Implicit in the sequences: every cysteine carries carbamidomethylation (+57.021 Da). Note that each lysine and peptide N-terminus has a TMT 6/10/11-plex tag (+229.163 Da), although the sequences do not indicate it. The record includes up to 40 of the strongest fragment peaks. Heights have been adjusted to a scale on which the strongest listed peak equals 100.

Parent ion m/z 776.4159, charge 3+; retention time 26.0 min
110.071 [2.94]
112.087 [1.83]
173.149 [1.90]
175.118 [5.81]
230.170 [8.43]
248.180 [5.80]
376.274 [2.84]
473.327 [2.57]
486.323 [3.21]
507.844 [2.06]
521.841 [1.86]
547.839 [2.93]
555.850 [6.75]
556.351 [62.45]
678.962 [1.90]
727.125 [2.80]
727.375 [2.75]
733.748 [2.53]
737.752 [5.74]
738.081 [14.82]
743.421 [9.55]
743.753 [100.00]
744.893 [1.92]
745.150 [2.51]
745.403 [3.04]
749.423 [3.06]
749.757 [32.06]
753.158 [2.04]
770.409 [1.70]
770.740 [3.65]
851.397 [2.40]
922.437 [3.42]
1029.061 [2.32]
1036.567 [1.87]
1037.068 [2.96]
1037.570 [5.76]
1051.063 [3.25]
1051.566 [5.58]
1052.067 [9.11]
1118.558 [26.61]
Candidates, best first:
#1 VKERAS[+79.9663]PVACLAASSSR	fairly confident, 90%
PTMs: phosphorylation on S6
Molecular formula: C89[13C]8H170N27[15N]2O32PS
Calculated monoisotopic mass: 2326.2234 Da
Precursor mass error: +1.1 ppm
Bond coverage: 6 of 16
Protein: Cyclin-dependent kinase 12 (cdk12, F1R6Y1)
Protein's organism: Danio rerio
Order taken from the database: V1-R4, P7-V8, C10-S16
Identified fragments:
| m/z | ion |
|---|---|
| 743.753 | precursor-H3PO4+++ |
| 556.351 | b(6)-H3PO4++ |
| 1118.558 | y(11) |
| 230.170 | whole tag |
| 175.118 | y(1) |
| 770.740 | precursor-NH3+++ |
| 922.437 | y(9) |
| 486.323 | b(4)++ |
| 851.397 | y(8) |
| 521.841 | b(5)++ |
| 112.087 | imm. R-NH3 |
| 770.409 | precursor-H2O+++ |

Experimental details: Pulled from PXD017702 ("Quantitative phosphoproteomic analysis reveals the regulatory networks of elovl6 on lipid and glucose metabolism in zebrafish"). The sample originates from Danio rerio. Recorded for this sample: material: liver; extract: IMAC phosphopeptide enrichment; tmt mix: wild type and elovl6 knockout livers. Proteolytic enzyme: trypsin. Mass spectrometer Q Exactive Plus, fragmentation HCD.